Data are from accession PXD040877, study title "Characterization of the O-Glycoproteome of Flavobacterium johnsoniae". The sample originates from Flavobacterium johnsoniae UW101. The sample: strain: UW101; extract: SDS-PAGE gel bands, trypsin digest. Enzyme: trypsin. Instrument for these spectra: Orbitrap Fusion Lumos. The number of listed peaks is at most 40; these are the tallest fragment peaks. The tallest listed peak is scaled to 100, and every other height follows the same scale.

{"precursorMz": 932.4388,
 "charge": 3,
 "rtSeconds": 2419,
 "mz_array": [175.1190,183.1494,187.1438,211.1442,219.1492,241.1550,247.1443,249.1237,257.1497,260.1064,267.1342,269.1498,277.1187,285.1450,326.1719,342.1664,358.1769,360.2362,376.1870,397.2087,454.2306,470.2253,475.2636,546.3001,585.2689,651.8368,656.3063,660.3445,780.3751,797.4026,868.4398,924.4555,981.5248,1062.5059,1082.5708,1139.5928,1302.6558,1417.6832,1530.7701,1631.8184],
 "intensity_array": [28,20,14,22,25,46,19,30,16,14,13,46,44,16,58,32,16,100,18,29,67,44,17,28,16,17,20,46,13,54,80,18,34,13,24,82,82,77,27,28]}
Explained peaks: 175.1190 y1 | 360.2362 y3 | 475.2636 y4 | 546.3001 y5 | 660.3445 y6 | 797.4026 y7 | 868.4398 y8 | 981.5248 y9 | 1082.5708 y10 | 1139.5928 y11 | 1302.6558 y12 | 651.8368 y12++ | 1417.6832 y13 | 1530.7701 y14 | 1631.8184 y15 | 924.4555 y17++ | 1062.5059 y19++ | 285.1450 b2 | 342.1664 b3 | 470.2253 b5 | 780.3751 y7-NH3 | 267.1342 b2-H2O | 257.1497 a2 | 249.1237 int(FE-CO) | 260.1064 int(AGM) | 277.1187 int(FE)
Possible peptides:
  (+42.01)-IEGAGMAFESETIDYGTIAHNADGKR: 0.90
Chemical formula: C119H183N33O43S
Monoisotopic mass: 2794.2868 Da
Mass error: +2.8 ppm
Share of listed intensity explained: 70%
Backbone bonds with an ion: 19 of 25
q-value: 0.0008
From protein: DUF1573 domain-containing protein (Fjoh_1722, A5FJ62)
Organism: Flavobacterium johnsoniae
Observed mass: 2794.295 Da
Order not shown by the fragments: I1-E2, A4-G5, M6-A7, F8-E9, S10-E11, G24-K25